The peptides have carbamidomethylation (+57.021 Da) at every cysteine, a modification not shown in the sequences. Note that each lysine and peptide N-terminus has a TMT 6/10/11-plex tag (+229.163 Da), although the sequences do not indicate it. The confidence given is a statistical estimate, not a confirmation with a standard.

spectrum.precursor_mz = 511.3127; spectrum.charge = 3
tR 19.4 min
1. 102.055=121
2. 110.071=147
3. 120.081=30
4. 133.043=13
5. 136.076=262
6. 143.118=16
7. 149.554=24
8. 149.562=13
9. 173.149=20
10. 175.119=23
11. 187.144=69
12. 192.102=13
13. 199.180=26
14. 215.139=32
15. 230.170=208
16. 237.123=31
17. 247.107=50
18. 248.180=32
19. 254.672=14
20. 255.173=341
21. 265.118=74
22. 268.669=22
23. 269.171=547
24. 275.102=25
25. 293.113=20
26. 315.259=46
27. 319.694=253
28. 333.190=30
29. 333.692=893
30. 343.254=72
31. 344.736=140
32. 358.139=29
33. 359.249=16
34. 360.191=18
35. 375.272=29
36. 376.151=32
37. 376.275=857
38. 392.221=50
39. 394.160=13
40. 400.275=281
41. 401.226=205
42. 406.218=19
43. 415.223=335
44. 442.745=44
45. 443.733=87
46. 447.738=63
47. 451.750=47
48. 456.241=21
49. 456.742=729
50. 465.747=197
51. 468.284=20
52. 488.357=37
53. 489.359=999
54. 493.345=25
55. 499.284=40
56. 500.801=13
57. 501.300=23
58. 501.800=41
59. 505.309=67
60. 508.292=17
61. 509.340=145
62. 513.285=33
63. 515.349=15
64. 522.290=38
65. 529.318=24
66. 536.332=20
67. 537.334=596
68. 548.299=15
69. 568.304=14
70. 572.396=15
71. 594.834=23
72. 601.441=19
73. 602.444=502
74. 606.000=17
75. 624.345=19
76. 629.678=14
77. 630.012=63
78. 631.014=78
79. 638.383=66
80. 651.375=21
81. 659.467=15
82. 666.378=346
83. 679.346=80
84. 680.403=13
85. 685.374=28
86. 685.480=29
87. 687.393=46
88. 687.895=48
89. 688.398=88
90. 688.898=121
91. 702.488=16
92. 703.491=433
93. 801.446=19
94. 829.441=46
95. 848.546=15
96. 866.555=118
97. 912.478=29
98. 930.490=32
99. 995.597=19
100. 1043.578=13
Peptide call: IGHEYTLIK
Match probability: 0.99
Elemental formula: C66[13C]8H120N14[15N]2O18
Explained intensity: 77%
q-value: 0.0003
Protein: Inhibitor I9 domain-containing protein (CTHT_0030080, G0S3P0)
Protein positions: 31-39
Observed mass: 1530.916 Da
Residues the ladder does not order: none
Ions assigned: 102.06 [immonium E]; 110.07 [immonium H]; 136.08 [immonium Y]; 187.14 [internal TL-CO]; 215.14 [internal TL]; 230.17 [cleaved tag]; 237.12 [internal YT-CO]; 247.11 [internal YT-H2O]; 265.12 [internal YT]; 269.17 [b3++]; 275.10 [internal EY-H2O]; 293.11 [internal EY]; 315.26 [a1]; 333.69 [b4++]; 343.25 [b1]; 359.25 [y1-NH3]; 376.15 [internal EYT-H2O]; 376.28 [y1]; 394.16 [internal EYT]; 400.28 [b2]; 406.22 [b5-H2O++]; 415.22 [b5++]; 456.74 [b6-H2O++]; 465.75 [b6++]; 489.36 [y2]; 505.31 [p-H2O+++]; 509.34 [a3]; 513.29 [b7-H2O++]; 522.29 [b7++]; 537.33 [b3]; 602.44 [y3]; 638.38 [a4]; 666.38 [b4]; 685.48 [y4-H2O]; 703.49 [y4]; 801.45 [a5]; 829.44 [b5]; 848.55 [y5-H2O]; 866.56 [y5]; 912.48 [b6-H2O]; 930.49 [b6]; 995.60 [y6]; 1043.58 [b7]

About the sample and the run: Taxonomy: Thermochaetoides thermophila. Conditions of this sample: strain: CGMCC 3.17990; material: mycelium; medium: CCM medium; time: 3 days growth; temperature: 30, 50 and 55 °C mixed in one TMT set; fraction: 6. The peptides result from digestion with trypsin. MS/MS on Q Exactive Plus, fragmentation by HCD.